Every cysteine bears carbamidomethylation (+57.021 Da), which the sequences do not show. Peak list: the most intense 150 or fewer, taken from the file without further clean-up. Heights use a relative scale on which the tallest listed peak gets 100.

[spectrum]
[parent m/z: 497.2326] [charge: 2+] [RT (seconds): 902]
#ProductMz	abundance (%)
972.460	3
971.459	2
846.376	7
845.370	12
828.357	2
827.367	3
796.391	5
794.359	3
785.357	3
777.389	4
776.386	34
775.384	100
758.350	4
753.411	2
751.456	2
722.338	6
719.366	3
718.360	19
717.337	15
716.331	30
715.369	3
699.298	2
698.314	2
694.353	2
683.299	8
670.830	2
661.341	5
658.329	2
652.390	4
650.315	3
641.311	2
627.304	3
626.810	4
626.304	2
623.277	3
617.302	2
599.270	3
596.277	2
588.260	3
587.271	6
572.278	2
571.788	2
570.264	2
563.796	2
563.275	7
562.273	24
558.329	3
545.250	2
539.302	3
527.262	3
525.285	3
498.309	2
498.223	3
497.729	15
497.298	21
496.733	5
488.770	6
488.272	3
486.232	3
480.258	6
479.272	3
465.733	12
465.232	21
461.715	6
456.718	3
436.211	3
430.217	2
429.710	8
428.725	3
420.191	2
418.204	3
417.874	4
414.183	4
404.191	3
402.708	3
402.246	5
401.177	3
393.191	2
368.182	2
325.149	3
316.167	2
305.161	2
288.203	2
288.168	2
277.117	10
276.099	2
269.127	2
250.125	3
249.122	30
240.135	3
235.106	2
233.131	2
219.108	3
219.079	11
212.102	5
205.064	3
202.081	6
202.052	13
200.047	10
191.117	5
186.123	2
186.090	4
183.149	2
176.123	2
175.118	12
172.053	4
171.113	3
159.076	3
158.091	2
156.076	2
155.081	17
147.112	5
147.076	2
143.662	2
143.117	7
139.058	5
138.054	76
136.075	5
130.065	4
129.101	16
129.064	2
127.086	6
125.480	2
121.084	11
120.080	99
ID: AM[Oxidation]GGVCNLR
Match probability: 99%
Other possibilities: none close
Modifications: oxidation on M2; Formula: C38H68N14O13S2; Monoisotopic mass: 992.4532 Da; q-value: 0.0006
Fragment matches:
- 155.081: b2-CH4SO
- 158.091: y1-NH3
- 175.118: y1
- 176.123: y1+i
- 212.102: b3-CH4SO
- 219.079: b2
- 276.099: b3
- 288.203: y2
- 402.246: y3
- 414.183: b5-H2O
- 429.710: y8-CH4SO^2
- 461.715: y8^2
- 465.232: parent-CH4SO^2
- 465.733: parent-CH4SO^2+i
- 545.250: y4-NH3
- 562.273: y4
- 563.275: y4+i
- 661.341: y5
- 718.360: y6
- 719.366: y6+i
- 758.350: y7-NH3
- 775.384: y7
- 776.386: y7+i
- 777.389: y7+2i

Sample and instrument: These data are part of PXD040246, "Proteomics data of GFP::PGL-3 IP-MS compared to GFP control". Sample species: Caenorhabditis elegans. Recorded for this sample: material: embryos; treatment: heat stress (26 °C); extract: GFP-Trap immunoprecipitation. Protein cleavage by trypsin. Instrument and fragmentation method: Orbitrap Exploris 480, HCD.